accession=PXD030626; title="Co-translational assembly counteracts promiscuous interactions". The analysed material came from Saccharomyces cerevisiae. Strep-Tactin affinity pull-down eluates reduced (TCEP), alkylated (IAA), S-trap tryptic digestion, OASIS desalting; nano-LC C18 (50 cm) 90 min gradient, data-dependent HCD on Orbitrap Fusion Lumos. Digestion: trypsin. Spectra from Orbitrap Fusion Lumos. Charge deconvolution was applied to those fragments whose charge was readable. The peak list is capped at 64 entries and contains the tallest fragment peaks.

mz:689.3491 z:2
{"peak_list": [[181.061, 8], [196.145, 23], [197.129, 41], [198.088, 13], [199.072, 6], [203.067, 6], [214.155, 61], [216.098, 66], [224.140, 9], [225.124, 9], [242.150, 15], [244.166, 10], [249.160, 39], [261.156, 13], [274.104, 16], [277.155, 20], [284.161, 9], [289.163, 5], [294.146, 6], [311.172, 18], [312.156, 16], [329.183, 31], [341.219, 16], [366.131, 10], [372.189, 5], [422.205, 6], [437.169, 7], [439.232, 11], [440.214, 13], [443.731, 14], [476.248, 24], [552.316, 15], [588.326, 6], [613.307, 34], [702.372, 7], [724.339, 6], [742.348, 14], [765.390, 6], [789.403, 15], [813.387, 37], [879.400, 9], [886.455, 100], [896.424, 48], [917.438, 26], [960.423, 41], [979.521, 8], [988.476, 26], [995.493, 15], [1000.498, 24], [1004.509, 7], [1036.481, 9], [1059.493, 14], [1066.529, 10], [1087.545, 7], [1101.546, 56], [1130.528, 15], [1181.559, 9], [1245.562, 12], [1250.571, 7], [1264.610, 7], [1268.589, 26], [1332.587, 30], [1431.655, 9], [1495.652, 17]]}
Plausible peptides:
- IYTNPSNWLNR 99%
Modifications: none; Molecular formula: C62H92N18O18; Bonds covered: 8 of 10; From protein: Cytoplasmic tRNA 2-thiolation protein 2 (NCS2, P53923); Protein positions: 373-383; Species: Saccharomyces cerevisiae; Neutral mass: 1376.684 Da; Order taken from the database: W8-L9, N10-R11
Assigned peaks:
ion	m/z
a2+	249.160
b2+	277.155
y2+	289.163
y7++	443.731
y4+	588.326
y5+	702.372
y6+	789.403
y7+	886.455
y8+	1000.498
y9+	1101.546
y10+	1264.610